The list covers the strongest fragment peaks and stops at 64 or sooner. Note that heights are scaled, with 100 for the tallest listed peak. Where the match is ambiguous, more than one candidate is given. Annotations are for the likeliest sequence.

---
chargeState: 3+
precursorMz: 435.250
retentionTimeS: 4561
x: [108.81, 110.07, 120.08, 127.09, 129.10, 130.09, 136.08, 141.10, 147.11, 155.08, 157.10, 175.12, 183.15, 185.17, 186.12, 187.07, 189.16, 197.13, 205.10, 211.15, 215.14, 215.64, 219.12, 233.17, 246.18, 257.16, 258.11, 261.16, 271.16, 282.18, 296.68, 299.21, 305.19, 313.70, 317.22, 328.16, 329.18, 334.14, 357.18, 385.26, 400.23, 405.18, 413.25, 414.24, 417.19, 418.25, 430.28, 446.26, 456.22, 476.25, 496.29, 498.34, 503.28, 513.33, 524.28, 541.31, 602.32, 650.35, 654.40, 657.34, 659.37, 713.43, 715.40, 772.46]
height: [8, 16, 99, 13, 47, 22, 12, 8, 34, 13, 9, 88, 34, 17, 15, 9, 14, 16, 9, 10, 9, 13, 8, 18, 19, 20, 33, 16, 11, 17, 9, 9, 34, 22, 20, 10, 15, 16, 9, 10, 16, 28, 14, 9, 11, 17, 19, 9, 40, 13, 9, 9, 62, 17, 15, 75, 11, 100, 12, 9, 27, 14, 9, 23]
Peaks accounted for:
650.35  y6
120.08  imm. F
541.31  b4
503.28  y5
129.10  y1-H2O
147.11  y1
258.11  int GEA
405.18  int FGEA
130.09  y1-NH3
317.22  y3
246.18  y2
282.18  b2-NH3
334.14  int FGE
524.28  b4-NH3
413.25  b3
654.40  b5
271.16  b4 2+
385.26  a3
357.18  int GEAV
299.21  b2
446.26  y4
141.10  b2-H2O 2+
Candidate sequences: {"IK(+57.02)NQIFGEAVK": "weak", "(+57.02)-IKNQIFGEAVK": "very weak"}
Observed mass: 1302.728 Da

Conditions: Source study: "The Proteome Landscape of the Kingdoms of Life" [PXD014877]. The sample: organism: Gallus gallus; fraction: high-pH fraction 7. Proteolytic enzyme: trypsin. Data were collected with HCD fragmentation on Q Exactive.